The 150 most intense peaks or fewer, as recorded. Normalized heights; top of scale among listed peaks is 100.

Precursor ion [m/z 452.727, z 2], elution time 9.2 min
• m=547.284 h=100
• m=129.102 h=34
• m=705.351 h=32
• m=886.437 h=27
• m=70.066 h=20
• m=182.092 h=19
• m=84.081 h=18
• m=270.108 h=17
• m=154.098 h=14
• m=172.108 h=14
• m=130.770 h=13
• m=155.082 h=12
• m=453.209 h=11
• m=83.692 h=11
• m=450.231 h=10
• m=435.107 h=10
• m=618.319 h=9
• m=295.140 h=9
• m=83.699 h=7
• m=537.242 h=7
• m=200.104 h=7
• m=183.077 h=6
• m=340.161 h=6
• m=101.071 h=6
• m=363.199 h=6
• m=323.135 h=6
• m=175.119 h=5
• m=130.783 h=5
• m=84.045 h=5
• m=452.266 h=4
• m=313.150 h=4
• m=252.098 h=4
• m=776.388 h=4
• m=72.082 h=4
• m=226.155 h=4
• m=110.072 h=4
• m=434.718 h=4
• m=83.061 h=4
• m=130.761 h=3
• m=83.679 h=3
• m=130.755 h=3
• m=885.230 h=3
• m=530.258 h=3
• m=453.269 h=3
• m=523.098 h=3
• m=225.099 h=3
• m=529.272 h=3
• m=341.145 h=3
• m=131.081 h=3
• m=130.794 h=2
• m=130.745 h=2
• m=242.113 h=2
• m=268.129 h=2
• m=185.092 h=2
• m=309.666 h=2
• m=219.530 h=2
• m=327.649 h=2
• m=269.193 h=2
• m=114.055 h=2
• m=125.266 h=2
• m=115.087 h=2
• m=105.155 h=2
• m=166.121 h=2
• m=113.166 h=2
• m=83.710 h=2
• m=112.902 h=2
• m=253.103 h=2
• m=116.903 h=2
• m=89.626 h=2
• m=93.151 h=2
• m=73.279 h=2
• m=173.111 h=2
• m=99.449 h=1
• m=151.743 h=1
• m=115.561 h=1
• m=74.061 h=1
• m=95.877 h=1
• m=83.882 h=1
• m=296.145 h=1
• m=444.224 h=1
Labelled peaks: 70.066 P immonium; 74.061 T immonium; 84.045 Q-NH3 immonium; 101.071 a1; 172.108 a2; 173.111 a2 isotope; 175.119 y1; 182.092 b2-H2O; 183.077 b2-NH3; 185.092 internal PS; 200.104 b2; 270.108 b3-NH3; 309.666 y6 2+; 340.161 b4-H2O; 341.145 b4-NH3; 363.199 y3; 450.231 y4; 529.272 y5-H2O; 530.258 y5-NH3; 547.284 y5; 618.319 y6; 705.351 y7; 776.388 y8
Candidates:
1. QASAPSTSR (99%)
Modified residues: none | Calculated monoisotopic mass: 903.4410 Da | Share of listed intensity explained: 50% | Bond coverage: 7 of 8 | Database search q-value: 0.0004 | Protein match: Pre-mRNA-splicing regulator WTAP (WTAP, Q15007) | Position in protein: 245-253 | Species: Homo sapiens | Observed mass: 903.439 Da | Order not shown by the fragments: T7-S8

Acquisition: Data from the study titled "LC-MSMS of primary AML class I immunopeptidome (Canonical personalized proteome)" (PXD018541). The sample under study is from Homo sapiens. Conditions of this sample: material: leukemic blasts; clinical group: acute myeloid leukemia; extract: MHC class I peptides. The peptides were analyzed without enzymatic digestion. Instrument | Q Exactive HF.